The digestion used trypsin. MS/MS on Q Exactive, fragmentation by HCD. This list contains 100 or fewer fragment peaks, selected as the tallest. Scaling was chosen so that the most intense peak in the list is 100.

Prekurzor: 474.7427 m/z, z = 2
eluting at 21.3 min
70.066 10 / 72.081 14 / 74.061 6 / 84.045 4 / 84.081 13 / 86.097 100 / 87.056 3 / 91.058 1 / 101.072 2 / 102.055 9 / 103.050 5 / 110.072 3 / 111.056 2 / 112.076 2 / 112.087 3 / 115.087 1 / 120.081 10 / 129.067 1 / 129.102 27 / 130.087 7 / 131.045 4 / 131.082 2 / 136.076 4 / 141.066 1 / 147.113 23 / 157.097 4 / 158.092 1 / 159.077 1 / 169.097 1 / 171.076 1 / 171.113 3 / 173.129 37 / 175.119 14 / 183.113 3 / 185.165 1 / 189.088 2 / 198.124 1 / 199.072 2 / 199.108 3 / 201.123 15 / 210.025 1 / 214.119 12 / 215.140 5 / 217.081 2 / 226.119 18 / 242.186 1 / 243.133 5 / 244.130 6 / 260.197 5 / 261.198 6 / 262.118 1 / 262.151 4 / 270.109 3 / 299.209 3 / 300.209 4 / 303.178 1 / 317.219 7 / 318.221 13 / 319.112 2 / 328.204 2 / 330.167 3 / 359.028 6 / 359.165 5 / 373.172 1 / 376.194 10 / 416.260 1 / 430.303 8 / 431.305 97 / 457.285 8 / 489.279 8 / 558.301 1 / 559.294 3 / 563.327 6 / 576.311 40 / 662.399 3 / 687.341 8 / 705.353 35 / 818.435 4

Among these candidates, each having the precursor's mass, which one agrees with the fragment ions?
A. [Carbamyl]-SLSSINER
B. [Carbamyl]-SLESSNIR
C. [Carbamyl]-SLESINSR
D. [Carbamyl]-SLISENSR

Candidate C. Tally of matched b and y ions: 5 for A, 8 for B, 10 for C and 8 for D.

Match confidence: highly likely
What each peak is: [(84.045, "imm E-H2O"), (86.097, "imm L/I"), (87.056, "imm N"), (102.055, "imm E"), (103.050, "a1"), (112.087, "imm R-NH3"), (131.045, "b1"), (158.092, "y1-NH3"), (175.119, "y1"), (226.119, "b2-H2O"), (244.130, "b2"), (262.151, "y2"), (330.167, "LES internal"), (359.165, "y3-NH3"), (373.172, "b3"), (376.194, "y3"), (489.279, "y4"), (558.301, "y5-H2O"), (576.311, "y5"), (705.353, "y6"), (818.435, "y7")]